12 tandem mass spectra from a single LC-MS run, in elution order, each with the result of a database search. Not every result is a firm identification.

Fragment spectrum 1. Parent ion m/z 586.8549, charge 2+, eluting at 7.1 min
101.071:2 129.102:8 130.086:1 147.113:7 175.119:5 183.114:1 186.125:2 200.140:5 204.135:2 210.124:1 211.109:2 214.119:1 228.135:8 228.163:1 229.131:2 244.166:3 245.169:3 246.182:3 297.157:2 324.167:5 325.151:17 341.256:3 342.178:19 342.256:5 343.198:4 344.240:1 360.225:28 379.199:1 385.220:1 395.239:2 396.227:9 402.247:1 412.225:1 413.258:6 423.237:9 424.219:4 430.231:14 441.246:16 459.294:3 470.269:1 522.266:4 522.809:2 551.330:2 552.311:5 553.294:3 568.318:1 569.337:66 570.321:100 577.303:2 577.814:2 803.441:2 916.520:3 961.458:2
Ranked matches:
* KKLLEEREK - 0.70
* another sequence or form - 0.30
Fragment annotation:
101.071 2 ?
129.102 8 y1-H2O
130.086 1 y1-NH3
147.113 7 y1
175.119 5 ?
183.114 1 ?
186.125 2 ?
200.140 5 ?
204.135 2 ?
210.124 1 ?
211.109 2 ?
214.119 1 ?
228.135 8 ?
228.163 1 ?
229.131 2 ?
244.166 3 ?
245.169 3 ?
246.182 3 ?
297.157 2 ?
324.167 5 ?
325.151 17 ?
341.256 3 ?
342.178 19 ?
342.256 5 ?
343.198 4 ?
344.240 1 ?
360.225 28 ?
379.199 1 ?
385.220 1 ?
395.239 2 ?
396.227 9 ?
402.247 1 ?
412.225 1 ?
413.258 6 ?
423.237 9 ?
424.219 4 ?
430.231 14 ?
441.246 16 ?
459.294 3 ?
470.269 1 ?
522.266 4 ?
522.809 2 y8++
551.330 2 ?
552.311 5 ?
553.294 3 ?
568.318 1 ?
569.337 66 ?
570.321 100 ?
577.303 2 ?
577.814 2 ?
803.441 2 y6
916.520 3 y7
961.458 2 ?

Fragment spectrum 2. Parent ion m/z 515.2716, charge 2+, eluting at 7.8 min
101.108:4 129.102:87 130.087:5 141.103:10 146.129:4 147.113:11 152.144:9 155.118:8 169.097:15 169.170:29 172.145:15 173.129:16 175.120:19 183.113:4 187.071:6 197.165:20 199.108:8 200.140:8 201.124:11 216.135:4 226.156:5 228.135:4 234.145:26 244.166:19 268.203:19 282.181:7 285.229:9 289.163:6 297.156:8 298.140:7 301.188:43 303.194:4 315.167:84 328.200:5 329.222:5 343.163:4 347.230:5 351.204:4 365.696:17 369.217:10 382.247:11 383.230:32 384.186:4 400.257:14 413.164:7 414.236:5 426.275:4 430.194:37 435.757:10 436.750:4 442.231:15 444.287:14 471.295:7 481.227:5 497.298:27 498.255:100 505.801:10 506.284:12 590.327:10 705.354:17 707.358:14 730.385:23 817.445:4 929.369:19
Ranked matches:
* EGIPTKDNR - 0.40
* another sequence or form - 0.60
Fragment annotation:
101.108 4 immonium K
129.102 87 ?
130.087 5 ?
141.103 10 ?
146.129 4 ?
147.113 11 ?
152.144 9 ?
155.118 8 ?
169.097 15 ?
169.170 29 ?
172.145 15 ?
173.129 16 ?
175.120 19 y1
183.113 4 ?
187.071 6 b2
197.165 20 ?
199.108 8 ?
200.140 8 ?
201.124 11 ?
216.135 4 ?
226.156 5 ?
228.135 4 ?
234.145 26 ?
244.166 19 ?
268.203 19 ?
282.181 7 ?
285.229 9 ?
289.163 6 y2
297.156 8 ?
298.140 7 ?
301.188 43 ?
303.194 4 ?
315.167 84 ?
328.200 5 ?
329.222 5 ?
343.163 4 ?
347.230 5 ?
351.204 4 ?
365.696 17 y6++
369.217 10 ?
382.247 11 ?
383.230 32 ?
384.186 4 ?
400.257 14 ?
413.164 7 ?
414.236 5 ?
426.275 4 ?
430.194 37 ?
435.757 10 ?
436.750 4 ?
442.231 15 ?
444.287 14 ?
471.295 7 ?
481.227 5 ?
497.298 27 ?
498.255 100 b5
505.801 10 ?
506.284 12 ?
590.327 10 ?
705.354 17 ?
707.358 14 ?
730.385 23 y6
817.445 4 ?
929.369 19 ?

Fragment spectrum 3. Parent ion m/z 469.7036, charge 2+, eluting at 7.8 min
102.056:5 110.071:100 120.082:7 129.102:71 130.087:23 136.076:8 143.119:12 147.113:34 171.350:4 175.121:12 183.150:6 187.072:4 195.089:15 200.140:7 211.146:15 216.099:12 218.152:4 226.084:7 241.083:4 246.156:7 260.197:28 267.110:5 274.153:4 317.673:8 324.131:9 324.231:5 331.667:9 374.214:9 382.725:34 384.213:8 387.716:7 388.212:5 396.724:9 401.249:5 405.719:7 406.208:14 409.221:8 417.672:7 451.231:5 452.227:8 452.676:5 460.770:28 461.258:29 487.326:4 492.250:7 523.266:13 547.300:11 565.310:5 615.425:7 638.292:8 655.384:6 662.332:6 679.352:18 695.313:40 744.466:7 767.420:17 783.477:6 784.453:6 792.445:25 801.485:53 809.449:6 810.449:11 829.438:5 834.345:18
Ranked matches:
* NEGDNYAR - 0.90
Modified residues: none | Calculated mass: 937.3890 Da | Explained intensity: 14% | Stretches of unproven order: N1-E2
Fragment annotation:
102.056 5 immonium E
110.071 100 ?
120.082 7 ?
129.102 71 ?
130.087 23 ?
136.076 8 immonium Y
143.119 12 ?
147.113 34 ?
171.350 4 ?
175.121 12 y1
183.150 6 ?
187.072 4 ?
195.089 15 ?
200.140 7 ?
211.146 15 ?
216.099 12 a2
218.152 4 ?
226.084 7 b2-H2O
241.083 4 ?
246.156 7 y2
260.197 28 ?
267.110 5 ?
274.153 4 ?
317.673 8 ?
324.131 9 ?
324.231 5 ?
331.667 9 ?
374.214 9 ?
382.725 34 ?
384.213 8 ?
387.716 7 ?
388.212 5 ?
396.724 9 ?
401.249 5 ?
405.719 7 ?
406.208 14 ?
409.221 8 y3
417.672 7 ?
451.231 5 ?
452.227 8 ?
452.676 5 ?
460.770 28 ?
461.258 29 ?
487.326 4 ?
492.250 7 ?
523.266 13 y4
547.300 11 ?
565.310 5 ?
615.425 7 ?
638.292 8 y5
655.384 6 ?
662.332 6 ?
679.352 18 ?
695.313 40 y6
744.466 7 ?
767.420 17 ?
783.477 6 ?
784.453 6 ?
792.445 25 ?
801.485 53 ?
809.449 6 ?
810.449 11 ?
829.438 5 ?
834.345 18 ?

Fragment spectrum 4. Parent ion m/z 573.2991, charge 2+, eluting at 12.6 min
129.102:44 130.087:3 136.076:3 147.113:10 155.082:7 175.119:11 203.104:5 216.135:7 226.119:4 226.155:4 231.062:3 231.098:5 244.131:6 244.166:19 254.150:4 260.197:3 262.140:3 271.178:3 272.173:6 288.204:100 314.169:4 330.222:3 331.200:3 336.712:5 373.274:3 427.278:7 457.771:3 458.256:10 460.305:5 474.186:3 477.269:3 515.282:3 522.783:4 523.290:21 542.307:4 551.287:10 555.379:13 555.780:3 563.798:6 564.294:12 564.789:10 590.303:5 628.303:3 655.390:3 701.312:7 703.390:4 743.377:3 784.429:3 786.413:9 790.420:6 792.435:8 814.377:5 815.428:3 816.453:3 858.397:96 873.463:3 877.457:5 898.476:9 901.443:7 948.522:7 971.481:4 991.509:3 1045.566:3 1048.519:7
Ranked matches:
* TENEIRDLR - 0.85
* another sequence or form - 0.15
Modified residues: none | Calculated mass: 1144.5836 Da | Explained intensity: 49% | Stretches of unproven order: T1-E2, N3-E4, I5-R6
Fragment annotation:
129.102 44 ?
130.087 3 ?
136.076 3 ?
147.113 10 ?
155.082 7 ?
175.119 11 y1
203.104 5 a2
216.135 7 ?
226.119 4 ?
226.155 4 ?
231.062 3 ?
231.098 5 b2
244.131 6 ?
244.166 19 ?
254.150 4 ?
260.197 3 ?
262.140 3 ?
271.178 3 y2-NH3
272.173 6 ?
288.204 100 y2
314.169 4 ?
330.222 3 ?
331.200 3 ?
336.712 5 y5++
373.274 3 ?
427.278 7 ?
457.771 3 ?
458.256 10 y7++
460.305 5 ?
474.186 3 b4
477.269 3 ?
515.282 3 ?
522.783 4 ?
523.290 21 ?
542.307 4 y4-NH3
551.287 10 ?
555.379 13 ?
555.780 3 ?
563.798 6 ?
564.294 12 precursor-H2O++
564.789 10 precursor-NH3++
590.303 5 ?
628.303 3 ?
655.390 3 y5-NH3
701.312 7 ?
703.390 4 ?
743.377 3 b6
784.429 3 y6-NH3
786.413 9 ?
790.420 6 ?
792.435 8 ?
814.377 5 ?
815.428 3 ?
816.453 3 ?
858.397 96 b7
873.463 3 ?
877.457 5 ?
898.476 9 y7-NH3
901.443 7 ?
948.522 7 ?
971.481 4 b8
991.509 3 ?
1045.566 3 ?
1048.519 7 ?

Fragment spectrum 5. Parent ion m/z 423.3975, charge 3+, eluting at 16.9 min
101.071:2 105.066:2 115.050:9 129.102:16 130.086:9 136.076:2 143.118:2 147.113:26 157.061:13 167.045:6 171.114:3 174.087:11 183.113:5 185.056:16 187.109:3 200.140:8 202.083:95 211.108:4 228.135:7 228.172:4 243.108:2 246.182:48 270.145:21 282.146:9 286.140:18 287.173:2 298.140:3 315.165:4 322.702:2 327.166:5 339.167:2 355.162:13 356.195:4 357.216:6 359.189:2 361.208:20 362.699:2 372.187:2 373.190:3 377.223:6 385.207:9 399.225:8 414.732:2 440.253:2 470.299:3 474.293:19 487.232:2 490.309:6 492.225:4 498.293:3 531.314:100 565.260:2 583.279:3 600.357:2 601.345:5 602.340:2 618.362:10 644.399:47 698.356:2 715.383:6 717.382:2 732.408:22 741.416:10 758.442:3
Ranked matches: not identified
Some peaks fit a peptide that may have been co-isolated: SNIGIDVK (2+), giving 147.113: y1; 202.083: b2; 246.182: y2; 315.165: b3; 361.208: y3; 372.187: b4; 474.293: y4; 531.314: y5; 644.399: y6; 758.442: y7

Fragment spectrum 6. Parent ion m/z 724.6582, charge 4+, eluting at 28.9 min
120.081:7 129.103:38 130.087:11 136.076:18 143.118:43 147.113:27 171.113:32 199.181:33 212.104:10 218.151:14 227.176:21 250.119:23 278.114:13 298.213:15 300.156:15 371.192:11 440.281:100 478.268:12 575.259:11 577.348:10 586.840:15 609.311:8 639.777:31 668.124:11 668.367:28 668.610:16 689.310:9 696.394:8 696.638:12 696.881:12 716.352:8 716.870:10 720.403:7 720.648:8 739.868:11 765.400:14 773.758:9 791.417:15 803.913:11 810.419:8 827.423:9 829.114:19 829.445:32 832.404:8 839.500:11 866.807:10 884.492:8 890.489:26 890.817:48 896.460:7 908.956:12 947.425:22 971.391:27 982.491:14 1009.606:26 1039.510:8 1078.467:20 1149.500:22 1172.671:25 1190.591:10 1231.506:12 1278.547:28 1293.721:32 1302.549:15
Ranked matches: unassigned

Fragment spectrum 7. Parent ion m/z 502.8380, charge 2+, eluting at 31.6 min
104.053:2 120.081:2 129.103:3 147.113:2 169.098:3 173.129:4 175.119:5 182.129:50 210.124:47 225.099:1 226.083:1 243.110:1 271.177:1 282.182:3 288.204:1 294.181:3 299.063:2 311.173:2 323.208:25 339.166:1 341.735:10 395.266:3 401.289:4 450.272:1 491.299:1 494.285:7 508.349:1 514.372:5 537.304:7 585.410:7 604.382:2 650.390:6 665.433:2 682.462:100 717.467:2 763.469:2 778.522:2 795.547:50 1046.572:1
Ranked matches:
* KKTFIVLR - 0.25
* another sequence or form - 0.75
Fragment annotation:
104.053 2 ?
120.081 2 immonium F
129.103 3 ?
147.113 2 ?
169.098 3 ?
173.129 4 ?
175.119 5 y1
182.129 50 ?
210.124 47 ?
225.099 1 ?
226.083 1 ?
243.110 1 ?
271.177 1 y2-NH3
282.182 3 ?
288.204 1 y2
294.181 3 ?
299.063 2 ?
311.173 2 ?
323.208 25 ?
339.166 1 ?
341.735 10 ?
395.266 3 ?
401.289 4 ?
450.272 1 ?
491.299 1 ?
494.285 7 ?
508.349 1 ?
514.372 5 ?
537.304 7 ?
585.410 7 ?
604.382 2 ?
650.390 6 ?
665.433 2 ?
682.462 100 ?
717.467 2 b6
763.469 2 ?
778.522 2 ?
795.547 50 ?
1046.572 1 ?
Likely also present: QNILSGVFK (2+), giving 147.113: y1; 243.110: b2; 294.181: y2; 450.272: y4; 537.304: y5; 650.390: y6; 763.469: y7

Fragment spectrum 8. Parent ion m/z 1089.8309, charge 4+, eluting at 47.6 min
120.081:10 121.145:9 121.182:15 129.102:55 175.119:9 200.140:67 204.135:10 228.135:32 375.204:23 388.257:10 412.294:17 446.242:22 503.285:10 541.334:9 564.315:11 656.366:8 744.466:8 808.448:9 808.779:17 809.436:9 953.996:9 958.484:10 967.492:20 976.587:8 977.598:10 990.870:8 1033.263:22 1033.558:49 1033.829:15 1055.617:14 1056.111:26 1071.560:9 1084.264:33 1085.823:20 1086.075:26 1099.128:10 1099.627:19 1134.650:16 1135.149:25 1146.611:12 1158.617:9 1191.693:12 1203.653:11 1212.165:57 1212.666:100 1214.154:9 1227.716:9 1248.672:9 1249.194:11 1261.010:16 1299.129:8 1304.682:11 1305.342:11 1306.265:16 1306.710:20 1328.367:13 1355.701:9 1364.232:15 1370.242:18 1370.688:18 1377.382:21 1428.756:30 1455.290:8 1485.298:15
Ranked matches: none found
Some peaks fit a peptide that may have been co-isolated: GIKIEDDDIASPSGKLTIADHLVSLLFIER (3+), giving 175.119: y1; 412.294: b4; 541.334: b5; 564.315: y4; 656.366: b6; 976.587: y8

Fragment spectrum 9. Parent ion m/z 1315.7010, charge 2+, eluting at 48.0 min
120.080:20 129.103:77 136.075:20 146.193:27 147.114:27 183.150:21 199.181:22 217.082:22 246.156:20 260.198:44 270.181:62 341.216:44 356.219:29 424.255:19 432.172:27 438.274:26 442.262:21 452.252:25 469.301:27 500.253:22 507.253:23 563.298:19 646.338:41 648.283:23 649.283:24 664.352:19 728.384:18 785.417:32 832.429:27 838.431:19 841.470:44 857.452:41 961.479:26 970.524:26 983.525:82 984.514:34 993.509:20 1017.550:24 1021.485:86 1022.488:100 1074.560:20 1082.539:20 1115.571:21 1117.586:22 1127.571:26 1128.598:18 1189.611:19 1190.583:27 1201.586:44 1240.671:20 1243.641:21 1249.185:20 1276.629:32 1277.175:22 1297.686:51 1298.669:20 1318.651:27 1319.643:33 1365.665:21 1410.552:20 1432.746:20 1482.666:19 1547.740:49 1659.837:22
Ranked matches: no confident match

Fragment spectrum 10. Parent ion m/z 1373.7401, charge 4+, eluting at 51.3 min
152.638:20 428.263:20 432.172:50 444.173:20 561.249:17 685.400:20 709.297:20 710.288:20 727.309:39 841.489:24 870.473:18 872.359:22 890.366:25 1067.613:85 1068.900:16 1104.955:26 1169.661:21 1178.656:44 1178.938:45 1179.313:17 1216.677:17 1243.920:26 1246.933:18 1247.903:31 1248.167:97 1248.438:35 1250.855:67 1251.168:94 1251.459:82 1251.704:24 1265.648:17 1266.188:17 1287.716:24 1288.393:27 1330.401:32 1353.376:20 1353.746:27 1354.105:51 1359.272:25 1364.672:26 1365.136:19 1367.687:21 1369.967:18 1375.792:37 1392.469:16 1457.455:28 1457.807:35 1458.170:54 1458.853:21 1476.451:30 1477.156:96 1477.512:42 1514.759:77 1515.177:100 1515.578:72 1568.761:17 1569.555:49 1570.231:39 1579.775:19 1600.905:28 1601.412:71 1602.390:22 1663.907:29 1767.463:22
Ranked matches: not identified

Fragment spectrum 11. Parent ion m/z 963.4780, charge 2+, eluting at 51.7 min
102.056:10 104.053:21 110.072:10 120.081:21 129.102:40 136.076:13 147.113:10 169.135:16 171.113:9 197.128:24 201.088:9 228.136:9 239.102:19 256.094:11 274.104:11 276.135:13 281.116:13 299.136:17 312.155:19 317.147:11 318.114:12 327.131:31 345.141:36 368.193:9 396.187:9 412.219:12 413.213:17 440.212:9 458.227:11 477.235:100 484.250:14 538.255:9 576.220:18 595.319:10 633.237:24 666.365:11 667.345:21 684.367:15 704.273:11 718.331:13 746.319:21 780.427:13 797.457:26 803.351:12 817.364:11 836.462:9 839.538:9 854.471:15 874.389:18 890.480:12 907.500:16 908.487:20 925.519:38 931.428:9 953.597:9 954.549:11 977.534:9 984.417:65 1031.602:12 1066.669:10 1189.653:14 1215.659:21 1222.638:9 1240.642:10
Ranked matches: unidentified

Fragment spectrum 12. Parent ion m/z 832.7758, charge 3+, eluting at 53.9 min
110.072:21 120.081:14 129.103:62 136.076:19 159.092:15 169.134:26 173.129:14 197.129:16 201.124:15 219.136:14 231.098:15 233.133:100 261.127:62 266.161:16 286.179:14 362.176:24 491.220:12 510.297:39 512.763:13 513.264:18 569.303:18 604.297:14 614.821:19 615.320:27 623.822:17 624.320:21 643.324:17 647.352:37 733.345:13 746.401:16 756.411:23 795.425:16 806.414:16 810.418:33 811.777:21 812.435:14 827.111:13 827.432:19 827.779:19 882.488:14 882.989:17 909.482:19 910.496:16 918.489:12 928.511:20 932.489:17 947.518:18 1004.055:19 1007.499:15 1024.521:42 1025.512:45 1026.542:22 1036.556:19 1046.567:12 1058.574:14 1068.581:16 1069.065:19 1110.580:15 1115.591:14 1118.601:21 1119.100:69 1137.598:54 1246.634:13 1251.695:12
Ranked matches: no confident match

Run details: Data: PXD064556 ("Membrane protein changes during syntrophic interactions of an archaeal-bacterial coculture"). The study's record names Nitratidesulfovibrio vulgaris str. Hildenborough and Methanococcus maripaludis S2. Experimental condition: treatment: monoculture; material: whole cells; medium: CCMA medium, anaerobic, 37 °C; time: stationary phase. Digested with trypsin. Instrument and fragmentation method: Orbitrap Exploris 480, HCD.